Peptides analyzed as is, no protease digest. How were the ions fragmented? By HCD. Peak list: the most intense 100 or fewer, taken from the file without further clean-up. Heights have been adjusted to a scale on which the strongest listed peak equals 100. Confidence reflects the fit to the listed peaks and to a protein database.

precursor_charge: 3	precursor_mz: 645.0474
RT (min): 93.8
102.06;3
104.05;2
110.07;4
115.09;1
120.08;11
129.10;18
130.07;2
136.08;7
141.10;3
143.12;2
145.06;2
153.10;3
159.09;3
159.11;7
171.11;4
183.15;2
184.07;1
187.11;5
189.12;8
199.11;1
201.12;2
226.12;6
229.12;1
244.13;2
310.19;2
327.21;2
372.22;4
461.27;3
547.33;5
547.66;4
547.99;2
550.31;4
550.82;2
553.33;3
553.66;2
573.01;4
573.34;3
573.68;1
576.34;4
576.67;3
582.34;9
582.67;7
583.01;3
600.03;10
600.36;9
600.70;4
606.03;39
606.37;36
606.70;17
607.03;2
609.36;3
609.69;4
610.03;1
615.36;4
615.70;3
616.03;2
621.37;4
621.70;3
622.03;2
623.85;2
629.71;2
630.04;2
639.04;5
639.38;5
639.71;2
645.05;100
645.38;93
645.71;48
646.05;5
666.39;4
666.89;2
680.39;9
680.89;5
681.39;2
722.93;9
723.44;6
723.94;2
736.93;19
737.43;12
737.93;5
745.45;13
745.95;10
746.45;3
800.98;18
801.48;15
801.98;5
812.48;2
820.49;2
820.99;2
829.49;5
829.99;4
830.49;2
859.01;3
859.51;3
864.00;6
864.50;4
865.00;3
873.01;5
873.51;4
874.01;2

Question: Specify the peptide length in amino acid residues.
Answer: 17 residues long.

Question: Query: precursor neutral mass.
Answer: That works out to 1932.120 Da: (m/z − 1.00728) × 3.

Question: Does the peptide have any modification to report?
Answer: No, nothing to report.

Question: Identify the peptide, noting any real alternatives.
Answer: VARVWSLMRFLIKGSVA, probability 99%

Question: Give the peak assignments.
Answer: 189.12 (y2+); 461.27 (y5+); 171.11 (b2+); 327.21 (b3+); 812.48 (b7+); 550.31 (b9++); 623.85 (b10++); 680.39 (b11++); 736.93 (b12++); 800.98 (b13++); 829.49 (b14++); 873.01 (b15++); 609.36 (y11-NH3++); 153.10 (b2-H2O+); 310.19 (b3-NH3+); 820.49 (b14-H2O++); 864.00 (b15-H2O++); 143.12 (a2+); 639.04 (precursor-H2O+++); 645.05 (precursor+++); 226.12 (internal GSV-H2O); 244.13 (internal GSV); 372.22 (internal KGSV); 104.05 (imm(M)); 120.08 (imm(F)); 159.09 (imm(W)); 550.82 (b9++ isotope); 639.38 (precursor-H2O+++ isotope); 639.71 (precursor-H2O+++ 2nd isotope); 645.38 (precursor+++ isotope); 645.71 (precursor+++ 2nd isotope); 646.05 (precursor+++ 3rd isotope); 680.89 (b11++ isotope); 681.39 (b11++ 2nd isotope); 737.43 (b12++ isotope); 737.93 (b12++ 2nd isotope); 801.48 (b13++ isotope); 801.98 (b13++ 2nd isotope); 820.99 (b14-H2O++ isotope); 829.99 (b14++ isotope); 830.49 (b14++ 2nd isotope); 864.50 (b15-H2O++ isotope); 865.00 (b15-H2O++ 2nd isotope); 873.51 (b15++ isotope); 874.01 (b15++ 2nd isotope)

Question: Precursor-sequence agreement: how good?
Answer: The mass error is +3.7 ppm, as the calculated m/z is 645.0450.

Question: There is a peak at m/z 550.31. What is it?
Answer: m/z: 550.31 | Ion: b9++ | Description: the first 9 residues (VARVWSLMR), charge 2+

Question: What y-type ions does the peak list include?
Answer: y2 and y5.

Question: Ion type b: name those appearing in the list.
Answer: b2, b3, b7, b9, b10, b11, b12, b13, b14 and b15.